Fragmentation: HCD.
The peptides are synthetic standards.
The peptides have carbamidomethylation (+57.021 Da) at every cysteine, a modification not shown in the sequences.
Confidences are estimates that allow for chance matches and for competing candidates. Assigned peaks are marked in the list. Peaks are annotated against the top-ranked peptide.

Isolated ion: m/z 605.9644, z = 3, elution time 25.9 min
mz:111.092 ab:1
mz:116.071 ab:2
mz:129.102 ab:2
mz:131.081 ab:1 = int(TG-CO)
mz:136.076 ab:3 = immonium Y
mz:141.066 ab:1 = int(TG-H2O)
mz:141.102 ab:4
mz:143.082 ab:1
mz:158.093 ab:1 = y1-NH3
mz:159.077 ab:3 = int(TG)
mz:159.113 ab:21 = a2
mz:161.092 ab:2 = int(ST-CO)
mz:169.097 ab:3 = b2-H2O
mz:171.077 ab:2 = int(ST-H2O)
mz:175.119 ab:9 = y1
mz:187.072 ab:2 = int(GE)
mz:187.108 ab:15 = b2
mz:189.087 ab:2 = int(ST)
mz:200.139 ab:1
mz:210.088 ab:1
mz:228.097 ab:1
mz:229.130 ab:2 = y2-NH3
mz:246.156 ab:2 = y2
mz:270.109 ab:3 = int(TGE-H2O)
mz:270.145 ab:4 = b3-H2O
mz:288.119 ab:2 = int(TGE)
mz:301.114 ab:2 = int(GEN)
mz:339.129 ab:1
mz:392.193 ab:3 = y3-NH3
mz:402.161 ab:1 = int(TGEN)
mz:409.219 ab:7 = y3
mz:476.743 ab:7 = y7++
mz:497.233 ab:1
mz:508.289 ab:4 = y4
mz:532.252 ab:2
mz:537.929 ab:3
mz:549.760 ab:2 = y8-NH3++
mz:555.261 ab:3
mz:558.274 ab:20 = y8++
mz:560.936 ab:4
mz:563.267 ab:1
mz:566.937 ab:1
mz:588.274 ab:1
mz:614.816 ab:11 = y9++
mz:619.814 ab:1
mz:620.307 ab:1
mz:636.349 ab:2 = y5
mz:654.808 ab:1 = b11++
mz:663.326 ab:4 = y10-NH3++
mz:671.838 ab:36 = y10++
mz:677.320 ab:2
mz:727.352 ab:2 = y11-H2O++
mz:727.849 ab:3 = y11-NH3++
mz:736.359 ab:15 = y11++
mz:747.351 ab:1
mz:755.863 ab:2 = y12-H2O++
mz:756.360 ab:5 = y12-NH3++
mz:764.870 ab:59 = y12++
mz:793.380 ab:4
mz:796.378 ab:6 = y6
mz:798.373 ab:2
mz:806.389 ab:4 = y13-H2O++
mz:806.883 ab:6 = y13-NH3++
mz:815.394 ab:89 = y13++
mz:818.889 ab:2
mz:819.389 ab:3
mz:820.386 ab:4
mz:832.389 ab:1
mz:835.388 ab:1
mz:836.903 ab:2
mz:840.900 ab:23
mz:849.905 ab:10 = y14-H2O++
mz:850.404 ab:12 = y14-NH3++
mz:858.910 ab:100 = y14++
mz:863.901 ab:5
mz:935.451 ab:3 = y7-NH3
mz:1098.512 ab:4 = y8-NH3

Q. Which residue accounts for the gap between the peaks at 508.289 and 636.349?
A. The step is 128.060; glutamine (Q) has residue mass 128.059 and matches it.

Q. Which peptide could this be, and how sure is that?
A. VSTGENLYRCQVYAR (very high)

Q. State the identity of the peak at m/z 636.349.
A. m/z 636.349 is due to y5, that is, the last 5 residues (QVYAR), charge 1+.

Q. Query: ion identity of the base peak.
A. m/z 858.910 is due to y14++, that is, the last 14 residues (STGENLYRCQVYAR), charge 2+.

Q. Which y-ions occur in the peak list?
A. y1, y2, y3, y4, y5, y6, y7, y8, y9, y10, y11, y12, y13 and y14.